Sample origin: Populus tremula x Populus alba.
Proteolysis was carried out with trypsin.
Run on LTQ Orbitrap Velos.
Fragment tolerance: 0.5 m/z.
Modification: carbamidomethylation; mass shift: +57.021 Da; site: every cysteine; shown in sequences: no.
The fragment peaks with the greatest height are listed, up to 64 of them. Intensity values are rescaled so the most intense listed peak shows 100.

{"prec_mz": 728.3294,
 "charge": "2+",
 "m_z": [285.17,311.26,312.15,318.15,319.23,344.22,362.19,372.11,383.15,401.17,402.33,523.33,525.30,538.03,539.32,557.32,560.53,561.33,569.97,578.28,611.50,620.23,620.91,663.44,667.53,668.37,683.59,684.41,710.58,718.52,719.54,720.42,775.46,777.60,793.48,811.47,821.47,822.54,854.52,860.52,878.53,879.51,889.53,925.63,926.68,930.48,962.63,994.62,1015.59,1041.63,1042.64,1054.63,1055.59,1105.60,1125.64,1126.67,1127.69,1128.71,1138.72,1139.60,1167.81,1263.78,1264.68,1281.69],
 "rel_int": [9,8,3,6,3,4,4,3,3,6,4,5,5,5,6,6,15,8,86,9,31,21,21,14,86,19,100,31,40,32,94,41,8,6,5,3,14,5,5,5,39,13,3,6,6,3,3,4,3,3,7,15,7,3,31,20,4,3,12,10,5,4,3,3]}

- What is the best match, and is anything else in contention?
  TDTPYGTGGGM(+15.99)NLR
Match confidence: secure, 99%

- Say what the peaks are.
  318.15 -> b3; 569.97 -> y11^2; 578.28 -> b5; 611.50 -> y12-H2O^2; 620.23 -> y12^2; 663.44 -> y6; 719.54 -> prec-H2O^2; 720.42 -> y7; 775.46 -> b8-H2O; 793.48 -> b8; 821.47 -> y8; 860.52 -> y9-H2O; 878.53 -> y9; 879.51 -> y9 iso1; 889.53 -> b10-H2O; 1041.63 -> y10; 1054.63 -> b11; 1055.59 -> b11 iso1; 1138.72 -> y11; 1139.60 -> y11 iso1; 1281.69 -> b13